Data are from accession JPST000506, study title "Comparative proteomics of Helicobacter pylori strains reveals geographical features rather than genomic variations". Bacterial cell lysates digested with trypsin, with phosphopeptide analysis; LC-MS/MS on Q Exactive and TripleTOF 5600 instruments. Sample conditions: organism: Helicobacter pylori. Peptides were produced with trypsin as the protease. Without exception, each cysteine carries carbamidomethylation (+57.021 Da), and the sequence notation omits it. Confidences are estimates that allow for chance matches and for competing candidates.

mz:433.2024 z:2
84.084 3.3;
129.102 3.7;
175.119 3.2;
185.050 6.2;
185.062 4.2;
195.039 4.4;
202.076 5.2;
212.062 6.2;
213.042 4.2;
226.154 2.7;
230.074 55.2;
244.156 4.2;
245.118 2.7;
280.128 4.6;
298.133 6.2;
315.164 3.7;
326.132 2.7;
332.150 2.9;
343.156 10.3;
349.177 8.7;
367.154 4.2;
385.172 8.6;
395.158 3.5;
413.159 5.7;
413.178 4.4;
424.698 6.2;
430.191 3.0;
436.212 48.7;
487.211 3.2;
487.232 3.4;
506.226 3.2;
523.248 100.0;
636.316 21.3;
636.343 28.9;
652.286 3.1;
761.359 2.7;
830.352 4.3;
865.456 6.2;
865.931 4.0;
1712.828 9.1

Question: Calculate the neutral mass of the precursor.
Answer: It comes to 864.390 Da, via (m/z − 1.00728) × 2.

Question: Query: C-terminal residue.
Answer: Arginine, i.e. R.

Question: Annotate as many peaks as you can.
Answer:
y1 175.119
b2-H2O 212.062
b2 230.074
y2-NH3 245.118
a3 315.164
b3-NH3 326.132
y3-NH3 332.150
b3 343.156
y3 349.177
b4-NH3 413.159
precursor-NH3(2+) 424.698
b4 430.191
y4 436.212
y5-NH3 506.226
y5 523.248
y6 636.343

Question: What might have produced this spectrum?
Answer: DNLSSSSR (prob. 99%)

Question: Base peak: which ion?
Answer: The ion y5 gives the peak at m/z 523.248; it corresponds to the last 5 residues (SSSSR), charge 1+.